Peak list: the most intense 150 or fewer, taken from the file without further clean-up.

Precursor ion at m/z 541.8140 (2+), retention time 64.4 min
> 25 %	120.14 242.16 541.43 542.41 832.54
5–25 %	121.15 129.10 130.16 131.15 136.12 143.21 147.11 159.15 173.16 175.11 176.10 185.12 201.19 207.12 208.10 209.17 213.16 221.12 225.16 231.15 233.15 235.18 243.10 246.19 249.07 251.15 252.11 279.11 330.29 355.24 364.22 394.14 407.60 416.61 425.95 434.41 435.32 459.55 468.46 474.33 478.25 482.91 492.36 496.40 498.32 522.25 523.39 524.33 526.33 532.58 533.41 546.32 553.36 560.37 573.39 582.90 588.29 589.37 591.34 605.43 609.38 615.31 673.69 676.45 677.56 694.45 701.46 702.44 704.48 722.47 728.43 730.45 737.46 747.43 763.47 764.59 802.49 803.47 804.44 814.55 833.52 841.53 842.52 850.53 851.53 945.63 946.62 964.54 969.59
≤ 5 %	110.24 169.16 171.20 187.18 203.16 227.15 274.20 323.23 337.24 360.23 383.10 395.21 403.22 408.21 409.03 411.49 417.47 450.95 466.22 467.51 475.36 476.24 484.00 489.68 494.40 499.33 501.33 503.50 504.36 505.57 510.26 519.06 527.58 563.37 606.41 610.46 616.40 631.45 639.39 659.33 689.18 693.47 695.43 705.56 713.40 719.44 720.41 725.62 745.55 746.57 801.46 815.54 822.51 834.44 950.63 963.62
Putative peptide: LQLIHASSLT
Conf.: near certain
Modifications: none
Formula: C48H83N13O15
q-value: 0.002
Neutral mass: 1081.613 Da
Cleavage: one end was not made by the enzyme
Stretches of unproven order: none
What each peak is: 110.24 (H immonium); 120.14 (y1); 225.16 (b2-NH3); 233.15 (y2); 242.16 (b2); 337.24 (b3-H2O); 355.24 (b3); 468.46 (b4); 478.25 (y5); 605.43 (b5); 615.31 (y6); 676.45 (b6); 728.43 (y7); 745.55 (b7-H2O); 763.47 (b7); 822.51 (a8); 832.54 (b8-H2O); 841.53 (y8); 842.52 (y8 isotope); 850.53 (b8); 851.53 (b8 isotope); 945.63 (b9-H2O); 963.62 (b9); 969.59 (y9)

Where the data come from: Enzyme used for proteolysis: trypsin. Instrument: Orbitrap Fusion (fragmentation by HCD). Fragment tolerance: 0.5 m/z.